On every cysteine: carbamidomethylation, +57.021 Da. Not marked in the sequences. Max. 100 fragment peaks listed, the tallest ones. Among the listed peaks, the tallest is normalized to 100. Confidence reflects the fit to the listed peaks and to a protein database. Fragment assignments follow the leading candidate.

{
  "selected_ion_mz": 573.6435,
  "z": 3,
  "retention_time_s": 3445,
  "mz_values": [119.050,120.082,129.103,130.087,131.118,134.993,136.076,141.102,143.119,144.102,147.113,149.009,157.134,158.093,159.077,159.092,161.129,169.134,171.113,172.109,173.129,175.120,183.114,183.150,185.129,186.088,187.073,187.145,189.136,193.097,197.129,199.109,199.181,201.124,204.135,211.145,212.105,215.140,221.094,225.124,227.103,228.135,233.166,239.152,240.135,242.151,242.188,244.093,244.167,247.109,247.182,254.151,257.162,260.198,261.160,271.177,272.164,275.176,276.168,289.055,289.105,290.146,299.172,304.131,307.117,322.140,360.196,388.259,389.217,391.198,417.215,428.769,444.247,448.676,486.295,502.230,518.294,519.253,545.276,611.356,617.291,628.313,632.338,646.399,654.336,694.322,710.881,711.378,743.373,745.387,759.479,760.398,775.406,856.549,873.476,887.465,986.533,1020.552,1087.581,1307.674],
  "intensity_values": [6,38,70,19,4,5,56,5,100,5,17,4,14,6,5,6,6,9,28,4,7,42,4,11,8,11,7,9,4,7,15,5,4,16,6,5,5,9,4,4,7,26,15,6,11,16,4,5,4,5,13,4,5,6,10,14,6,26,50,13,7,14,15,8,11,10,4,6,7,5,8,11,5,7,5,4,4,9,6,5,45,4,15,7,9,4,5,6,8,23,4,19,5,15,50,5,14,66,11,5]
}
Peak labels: 175.120 (y1); 290.146 (y2); 617.291 (y5); 745.387 (y6); 986.533 (y8); 1087.581 (y9); 1307.674 (y11); 654.336 (y11²⁺); 710.881 (y12²⁺); 171.113 (b2); 228.135 (b3); 299.172 (b4); 632.338 (b7); 158.093 (y1-NH3); 502.230 (y4-H2O); 143.119 (a2); 271.177 (a4); 242.151 (internal IGA); 304.131 (internal GYT-H2O); 322.140 (internal GYT); 136.076 (immonium Y); 711.378 (y12²⁺ iso1)
Suggested sequence: GIGALGYTLQKPTEDR
Reliability: 99%
Competing matches: none in contention
Formula: C75H123N21O25 | Precursor error: +5.1 ppm | Bonds covered: 10 of 15 | Precursor neutral mass: 1717.909 Da | Order not fixed by the main ion series: G1-I2, G6-Y7, L9-Q10, P12-E14

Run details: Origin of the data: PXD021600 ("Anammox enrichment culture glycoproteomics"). Species in the dataset: Candidatus Kuenenia stuttgartensis and Candidatus Brocadia sapporoensis. Recorded for this sample: material: enrichment culture biomass. Protease: trypsin. Spectra from Q Exactive, fragmentation method HCD.